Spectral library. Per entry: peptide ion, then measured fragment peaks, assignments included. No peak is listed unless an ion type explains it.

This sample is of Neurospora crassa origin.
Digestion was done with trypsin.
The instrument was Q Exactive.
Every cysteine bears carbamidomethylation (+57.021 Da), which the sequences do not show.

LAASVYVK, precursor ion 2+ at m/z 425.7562
129.1030   0.766 (y(1)-H2O)
130.0870   0.097 (y(1)-NH3)
136.0760   0.661 (Y immonium)
147.1130   0.326 (y(1))
157.1340   1.000 (a(2))
185.1290   0.436 (b(2))
240.1350   0.412 (int ASV-H2O)
246.1810   0.261 (y(2))
258.1450   0.210 (int ASV)
350.1720   0.178 (int SVY)
409.2480   0.374 (y(3))
421.2110   0.214 (int ASVY)
595.3440   0.106 (y(5))
666.3810   0.238 (y(6))
737.4170   0.244 (y(7))
How sure: very strong